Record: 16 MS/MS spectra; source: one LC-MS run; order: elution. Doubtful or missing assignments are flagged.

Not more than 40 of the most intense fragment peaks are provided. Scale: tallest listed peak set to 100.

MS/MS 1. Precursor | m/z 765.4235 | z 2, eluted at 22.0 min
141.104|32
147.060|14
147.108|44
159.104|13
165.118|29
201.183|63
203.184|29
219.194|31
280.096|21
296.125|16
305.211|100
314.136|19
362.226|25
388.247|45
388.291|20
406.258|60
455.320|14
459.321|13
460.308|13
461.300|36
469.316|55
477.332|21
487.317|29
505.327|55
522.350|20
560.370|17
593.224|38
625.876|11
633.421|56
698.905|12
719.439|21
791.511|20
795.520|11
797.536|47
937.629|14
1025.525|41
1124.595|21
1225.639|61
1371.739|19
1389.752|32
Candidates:
1. [+304.2054]-TVK[+304.2054]PSEC[+71.0371]S [toss-up]
Annotated peaks: 305.211 = intact tag, 406.258 = b1, 505.327 = b2, 1025.525 = y6, 593.224 = y5, 487.317 = b2-H2O, 1124.595 = y7, 477.332 = a2, 280.096 = y2, 314.136 = PSE internal, 296.125 = PSE-H2O internal, 937.629 = b3, 625.876 = b6++

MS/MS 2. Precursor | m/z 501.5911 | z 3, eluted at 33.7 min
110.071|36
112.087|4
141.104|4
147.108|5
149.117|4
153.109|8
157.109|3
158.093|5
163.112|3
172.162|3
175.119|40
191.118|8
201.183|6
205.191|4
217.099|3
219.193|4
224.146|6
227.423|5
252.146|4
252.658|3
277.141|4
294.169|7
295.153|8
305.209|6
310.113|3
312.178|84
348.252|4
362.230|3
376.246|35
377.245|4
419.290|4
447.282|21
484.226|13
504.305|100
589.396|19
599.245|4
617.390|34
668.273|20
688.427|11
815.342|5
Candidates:
1. [+304.2054]-AAGLAFS[-18.0106]DGDHR [very likely]
2. [+304.2054]-AAGLAFSD[-18.0106]GDHR [long shot]
Same sequence; the site is what is uncertain.
Annotated peaks (top candidate): 504.305 = b3, 312.178 = y2, 175.119 = y1, 110.071 = Imm-H, 376.246 = b1, 617.390 = b4, 447.282 = b2, 668.273 = y6, 589.396 = a4, 484.226 = y4, 688.427 = b5, 295.153 = y2-NH3, 305.209 = intact tag, 815.342 = y7, 158.093 = y1-NH3, 599.245 = y5, 112.087 = Imm-R-NH3, 348.252 = a1, 419.290 = a2, 157.109 = y1-H2O, 310.113 = GDH internal

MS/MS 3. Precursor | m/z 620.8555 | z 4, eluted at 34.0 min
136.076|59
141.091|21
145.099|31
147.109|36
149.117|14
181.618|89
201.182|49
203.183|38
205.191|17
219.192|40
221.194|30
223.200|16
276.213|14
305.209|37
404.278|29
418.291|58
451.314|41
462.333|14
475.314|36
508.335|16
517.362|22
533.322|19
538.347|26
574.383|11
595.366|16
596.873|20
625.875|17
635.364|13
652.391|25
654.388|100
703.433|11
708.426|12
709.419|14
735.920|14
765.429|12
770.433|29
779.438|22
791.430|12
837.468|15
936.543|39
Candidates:
1. [+304.2054]-IVAD[+57.0215]K[+304.2054]DYSVTANSK[+304.2054] [toss-up]
2. [+304.2054]-IVADK[+304.2054]D[+57.0215]YSVTANSK[+304.2054] [long shot]
Same sequence; the site is what is uncertain.
Annotated peaks (top candidate): 654.388 = b6++, 136.076 = Imm-Y, 418.291 = b1, 451.314 = y1, 305.209 = intact tag, 770.433 = b8-H2O++, 538.347 = y2, 652.391 = y3, 517.362 = b2, 779.438 = b8++, 596.873 = b5++, 735.920 = b7++, 635.364 = y3-NH3

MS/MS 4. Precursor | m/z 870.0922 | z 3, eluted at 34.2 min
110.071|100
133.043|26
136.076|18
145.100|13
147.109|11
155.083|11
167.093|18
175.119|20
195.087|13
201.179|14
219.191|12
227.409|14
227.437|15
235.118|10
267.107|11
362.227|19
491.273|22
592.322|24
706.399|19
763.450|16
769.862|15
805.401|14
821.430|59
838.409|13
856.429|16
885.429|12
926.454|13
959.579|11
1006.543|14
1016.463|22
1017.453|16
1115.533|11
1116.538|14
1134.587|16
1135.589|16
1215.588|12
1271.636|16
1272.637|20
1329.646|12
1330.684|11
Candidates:
1. [+304.2054]-GETYTC[+57.0215]VVGHEALPHM[+15.9949]VTER picked at isotope +2 [likely]
2. [+304.2054]-GETYTC[+57.0215]VVGHEALP[+15.9949]HMVTER picked at isotope +2 [long shot]
Same sequence; the site is what is uncertain.
Annotated peaks (top candidate): 110.071 = Imm-H, 821.430 = y7-CH4SO, 133.043 = Imm-C(cam), 592.322 = b3, 1016.463 = b6, 491.273 = b2, 1272.637 = b9 13C, 175.119 = y1, 136.076 = Imm-Y, 1135.589 = y10-CH4SO 13C, 1134.587 = y10-CH4SO, 856.429 = b5, 1271.636 = b9, 1116.538 = b7 13C, 926.454 = y16++, 838.409 = b5-H2O, 885.429 = y7, 1115.533 = b7

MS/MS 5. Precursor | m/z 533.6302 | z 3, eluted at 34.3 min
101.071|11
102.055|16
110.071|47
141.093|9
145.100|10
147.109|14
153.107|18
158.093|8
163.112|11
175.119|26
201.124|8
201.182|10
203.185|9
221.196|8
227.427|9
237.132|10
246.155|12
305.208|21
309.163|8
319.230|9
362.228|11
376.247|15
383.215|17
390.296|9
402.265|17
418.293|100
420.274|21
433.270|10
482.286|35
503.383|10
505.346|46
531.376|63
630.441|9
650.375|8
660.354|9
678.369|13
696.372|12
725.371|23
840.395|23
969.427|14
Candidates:
1. [+304.2054]-LLVEN[+0.9840]GADVHAR [very likely]
Annotated peaks: 418.293 = b1, 531.376 = b2, 110.071 = Imm-H, 482.286 = y4, 175.119 = y1, 725.371 = y7, 840.395 = y8, 383.215 = y3, 102.055 = Imm-E, 969.427 = y9, 246.155 = y2, 503.383 = a2, 237.132 = VH internal, 630.441 = b3, 390.296 = a1, 158.093 = y1-NH3

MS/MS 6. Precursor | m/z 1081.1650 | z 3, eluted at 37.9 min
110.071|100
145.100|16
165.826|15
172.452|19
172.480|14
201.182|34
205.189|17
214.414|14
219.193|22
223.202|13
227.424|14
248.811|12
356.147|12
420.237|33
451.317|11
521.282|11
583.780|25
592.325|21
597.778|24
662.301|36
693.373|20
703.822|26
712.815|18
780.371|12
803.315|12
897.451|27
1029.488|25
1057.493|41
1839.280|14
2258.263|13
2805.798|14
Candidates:
1. [+304.2054]-DTATFGC[+57.0215]HETYSLDGPEEVEC[+57.0215]SK[+304.2054] picked at isotope +1 [very likely]
Annotated peaks: 110.071 = Imm-H, 1057.493 = b7, 662.301 = b9++, 420.237 = b1, 897.451 = b6, 703.822 = b10-H2O++, 583.780 = y7-H2O++, 1029.488 = a7, 597.778 = b8++, 592.325 = b3, 693.373 = b4, 712.815 = b10++, 356.147 = PEE internal, 521.282 = b2, 451.317 = y1

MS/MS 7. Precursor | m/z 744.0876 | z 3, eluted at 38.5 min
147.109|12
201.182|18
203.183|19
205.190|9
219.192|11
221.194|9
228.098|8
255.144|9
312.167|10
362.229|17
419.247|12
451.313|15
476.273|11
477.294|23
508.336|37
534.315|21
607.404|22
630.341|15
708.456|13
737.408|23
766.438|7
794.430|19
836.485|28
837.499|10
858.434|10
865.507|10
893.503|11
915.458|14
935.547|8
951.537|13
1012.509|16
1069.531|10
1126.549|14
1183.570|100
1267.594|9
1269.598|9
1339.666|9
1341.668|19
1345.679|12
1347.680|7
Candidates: no peptide assigned

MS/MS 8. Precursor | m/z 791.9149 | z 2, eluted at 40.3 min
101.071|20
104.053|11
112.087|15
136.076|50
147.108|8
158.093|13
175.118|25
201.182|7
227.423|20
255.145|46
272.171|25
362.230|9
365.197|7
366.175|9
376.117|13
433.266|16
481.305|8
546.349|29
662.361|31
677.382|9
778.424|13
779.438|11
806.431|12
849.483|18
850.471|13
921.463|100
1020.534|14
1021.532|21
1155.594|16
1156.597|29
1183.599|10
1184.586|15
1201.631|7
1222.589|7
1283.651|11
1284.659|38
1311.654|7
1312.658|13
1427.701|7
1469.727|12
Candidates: no peptide assigned

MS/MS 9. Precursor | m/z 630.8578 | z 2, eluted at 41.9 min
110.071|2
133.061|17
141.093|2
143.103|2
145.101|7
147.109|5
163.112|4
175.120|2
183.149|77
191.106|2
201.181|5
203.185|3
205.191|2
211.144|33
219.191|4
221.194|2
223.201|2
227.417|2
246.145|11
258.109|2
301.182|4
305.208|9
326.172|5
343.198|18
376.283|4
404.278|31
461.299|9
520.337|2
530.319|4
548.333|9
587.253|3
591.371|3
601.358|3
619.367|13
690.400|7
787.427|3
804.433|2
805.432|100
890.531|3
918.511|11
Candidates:
1. [+304.2054]-VGSAADIPIN [near certain]
Annotated peaks: 805.432 = b6, 183.149 = IP-CO internal, 211.144 = IP internal, 404.278 = b1, 343.198 = y3, 133.061 = y1, 619.367 = b4, 918.511 = b7, 246.145 = y2, 548.333 = b3, 305.208 = intact tag, 461.299 = b2, 690.400 = b5, 326.172 = y3-NH3, 530.319 = b3-H2O, 376.283 = a1, 591.371 = a4, 601.358 = b4-H2O, 787.427 = b6-H2O, 520.337 = a3, 258.109 = AAD internal

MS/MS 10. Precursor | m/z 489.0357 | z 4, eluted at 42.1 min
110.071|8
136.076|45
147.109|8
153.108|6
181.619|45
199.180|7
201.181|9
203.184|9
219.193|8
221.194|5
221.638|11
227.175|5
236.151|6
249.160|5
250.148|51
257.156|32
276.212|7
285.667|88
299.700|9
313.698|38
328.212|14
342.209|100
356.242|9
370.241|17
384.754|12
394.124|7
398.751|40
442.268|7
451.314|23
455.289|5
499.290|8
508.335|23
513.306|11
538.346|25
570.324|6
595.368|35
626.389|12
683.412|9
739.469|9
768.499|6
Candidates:
1. [+304.2054]-HALIIYDD[+57.0215]LSK[+304.2054] [long shot]
2. [+304.2054]-HALIIYD[+57.0215]DLSK[+304.2054] [long shot]
3. [+304.2054]-H[+57.0215]ALIIYDDLSK[+304.2054] [long shot]
Same sequence; the site is what is uncertain.
Annotated peaks (top candidate): 136.076 = Imm-Y, 313.698 = b3++, 257.156 = b2++, 538.346 = y2, 451.314 = y1, 370.241 = b4++, 626.389 = b3, 221.638 = b1++, 513.306 = b2, 739.469 = b4, 110.071 = Imm-H, 442.268 = b1

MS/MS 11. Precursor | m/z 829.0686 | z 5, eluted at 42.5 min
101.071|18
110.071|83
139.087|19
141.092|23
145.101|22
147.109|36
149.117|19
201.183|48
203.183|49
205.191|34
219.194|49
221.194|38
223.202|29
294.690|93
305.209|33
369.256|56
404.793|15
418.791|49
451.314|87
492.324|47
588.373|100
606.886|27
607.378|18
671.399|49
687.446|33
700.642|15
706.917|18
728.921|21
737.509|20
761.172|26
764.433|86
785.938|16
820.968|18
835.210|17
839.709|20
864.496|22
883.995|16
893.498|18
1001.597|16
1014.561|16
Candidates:
1. [+304.2054]-K[+304.2054]VFTQEADLSGITDDHK[+304.2054]LEVSQVVHK[+304.2054] picked at isotope +1 [near certain]
Annotated peaks: 588.373 = y2, 294.690 = y2++, 451.314 = y1, 764.433 = b8++, 110.071 = Imm-H, 369.256 = b1++, 671.399 = b6++, 418.791 = b2++, 492.324 = b3++, 305.209 = intact tag, 687.446 = y3, 606.886 = b5++, 864.496 = b10++, 737.509 = b1, 820.968 = b9++, 101.071 = Imm-Q, 706.917 = b7++, 883.995 = b11-H2O++, 1001.597 = y6

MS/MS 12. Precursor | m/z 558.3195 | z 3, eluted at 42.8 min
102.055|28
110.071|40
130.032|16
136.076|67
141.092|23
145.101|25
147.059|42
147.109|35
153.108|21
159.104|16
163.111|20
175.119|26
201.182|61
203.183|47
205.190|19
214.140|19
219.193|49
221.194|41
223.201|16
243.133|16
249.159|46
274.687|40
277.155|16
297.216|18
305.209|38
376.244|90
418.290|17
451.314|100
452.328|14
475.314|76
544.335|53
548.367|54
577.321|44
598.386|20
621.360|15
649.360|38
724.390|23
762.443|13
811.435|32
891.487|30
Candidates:
1. [+304.2054]-AVC[+71.0371]LEFSPK[+304.2054] [likely]
Annotated peaks: 451.314 = y1, 376.244 = b1, 475.314 = b2, 548.367 = y2, 274.687 = y2++, 305.209 = intact tag, 649.360 = b3, 891.487 = b5, 102.055 = Imm-E, 621.360 = a3, 762.443 = b4

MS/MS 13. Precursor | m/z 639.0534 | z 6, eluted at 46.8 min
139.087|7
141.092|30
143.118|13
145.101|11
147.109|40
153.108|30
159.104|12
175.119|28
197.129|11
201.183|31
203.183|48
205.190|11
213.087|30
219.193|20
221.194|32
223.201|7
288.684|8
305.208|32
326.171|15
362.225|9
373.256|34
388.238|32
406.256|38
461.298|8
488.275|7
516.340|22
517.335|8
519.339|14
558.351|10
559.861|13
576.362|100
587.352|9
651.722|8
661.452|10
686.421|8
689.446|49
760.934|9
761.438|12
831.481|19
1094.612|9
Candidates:
1. [+304.2054]-TIGILTK[+304.2054]PDLVDK[+304.2054]GTEDK[+304.2054]VVDVVR picked at isotope +2 [near certain]
Annotated peaks: 576.362 = b3, 689.446 = b4, 406.256 = b1, 373.256 = y3, 213.087 = PD internal, 175.119 = y1, 831.481 = y17+++, 326.171 = PDL internal, 519.339 = b2, 559.861 = y7++, 761.438 = y11++ 13C, 661.452 = a4, 558.351 = b3-H2O, 760.934 = y11++, 587.352 = y5, 651.722 = y12+++, 686.421 = y6, 488.275 = y4

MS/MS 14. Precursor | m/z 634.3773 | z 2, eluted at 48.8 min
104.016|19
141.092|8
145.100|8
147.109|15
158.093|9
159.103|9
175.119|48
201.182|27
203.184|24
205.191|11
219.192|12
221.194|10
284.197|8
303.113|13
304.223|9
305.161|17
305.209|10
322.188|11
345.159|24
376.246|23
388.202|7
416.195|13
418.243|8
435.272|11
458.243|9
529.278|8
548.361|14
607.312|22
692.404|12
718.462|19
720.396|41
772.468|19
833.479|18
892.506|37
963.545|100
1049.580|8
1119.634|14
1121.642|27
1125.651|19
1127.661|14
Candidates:
1. [+304.2054]-AC[+71.0371]GLIIFR [very likely]
Annotated peaks: 175.119 = y1, 720.396 = b4, 892.506 = y7, 345.159 = C[+71.0371]GL internal, 376.246 = b1, 607.312 = b3, 718.462 = y6, 833.479 = b5, 305.161 = y2-NH3, 548.361 = y4, 692.404 = a4, 435.272 = y3, 322.188 = y2, 158.093 = y1-NH3, 458.243 = C[+71.0371]GLI internal, 284.197 = GLI internal, 418.243 = y3-NH3

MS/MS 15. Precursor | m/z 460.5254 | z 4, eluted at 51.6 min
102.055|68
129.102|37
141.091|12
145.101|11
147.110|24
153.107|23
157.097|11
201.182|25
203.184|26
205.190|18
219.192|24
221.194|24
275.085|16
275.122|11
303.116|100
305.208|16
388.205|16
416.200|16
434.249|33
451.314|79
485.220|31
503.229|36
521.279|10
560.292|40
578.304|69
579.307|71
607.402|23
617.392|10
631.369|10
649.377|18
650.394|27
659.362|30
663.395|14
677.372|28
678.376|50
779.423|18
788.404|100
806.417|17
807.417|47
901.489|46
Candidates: no reliable match

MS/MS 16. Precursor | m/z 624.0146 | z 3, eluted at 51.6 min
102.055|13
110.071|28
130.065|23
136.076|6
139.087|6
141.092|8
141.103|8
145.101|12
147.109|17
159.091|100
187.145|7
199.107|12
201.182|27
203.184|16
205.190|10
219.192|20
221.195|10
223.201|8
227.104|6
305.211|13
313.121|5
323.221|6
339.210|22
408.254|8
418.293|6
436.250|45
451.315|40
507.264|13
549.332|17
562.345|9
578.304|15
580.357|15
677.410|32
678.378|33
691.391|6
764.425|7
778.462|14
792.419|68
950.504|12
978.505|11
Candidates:
1. [+304.2054]-MLENWITPEK[+304.2054] picked at isotope +1 [near certain]
Annotated peaks: 159.091 = Imm-W, 792.419 = b4, 436.250 = b1, 451.315 = y1, 678.378 = b3, 677.410 = y3, 339.210 = y3++, 549.332 = b2, 580.357 = y2, 778.462 = y4, 102.055 = Imm-E, 305.211 = intact tag, 950.504 = a5, 199.107 = TP internal, 978.505 = b5, 562.345 = y2-H2O, 408.254 = a1, 764.425 = a4

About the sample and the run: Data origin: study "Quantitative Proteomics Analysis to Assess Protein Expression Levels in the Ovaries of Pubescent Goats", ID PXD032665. Sample species: Capra hircus. Recorded for this sample: strain: Anhui white goat; material: ovary; itraq mix: prepubertal and pubertal ovaries. Digested with trypsin. These spectra were measured on Q Exactive HF.